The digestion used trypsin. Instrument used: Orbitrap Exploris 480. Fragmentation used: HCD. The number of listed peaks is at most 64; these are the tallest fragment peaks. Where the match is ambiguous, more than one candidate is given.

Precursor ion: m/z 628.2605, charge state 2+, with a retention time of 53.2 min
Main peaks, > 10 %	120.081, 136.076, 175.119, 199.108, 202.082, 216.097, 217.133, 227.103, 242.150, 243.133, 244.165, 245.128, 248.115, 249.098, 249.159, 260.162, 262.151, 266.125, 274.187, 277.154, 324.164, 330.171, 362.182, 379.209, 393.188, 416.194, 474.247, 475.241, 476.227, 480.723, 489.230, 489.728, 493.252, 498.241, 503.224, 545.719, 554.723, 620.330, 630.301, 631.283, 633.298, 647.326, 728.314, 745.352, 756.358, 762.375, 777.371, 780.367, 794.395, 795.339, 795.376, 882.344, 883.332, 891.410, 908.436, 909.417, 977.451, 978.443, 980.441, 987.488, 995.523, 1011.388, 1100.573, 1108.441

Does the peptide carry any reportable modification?
Yes, it bears methylthio (MMTS) blocking on C5.

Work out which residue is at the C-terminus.
R (arginine).

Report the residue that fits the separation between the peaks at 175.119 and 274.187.
A gap of 99.068 fits valine (V), residue mass 99.068.

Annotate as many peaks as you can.
120.081  imm F
175.119  y1
217.133  a2
245.128  b2
274.187  y2
545.719  y9-H2O^2+
554.723  y9^2+
882.344  y7
1011.388  y8
1108.441  y9

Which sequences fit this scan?
#1 FPESC[Methylthio]QDEVR (almost certain)
Likely interfering peptide: QHLNPGFNSQL, 2+, precursor 627.82. Ions: y2 260.162, b2 266.125, b3 379.209, b4 493.252, b6 647.326, y7 762.375, b7 794.395, b8 908.436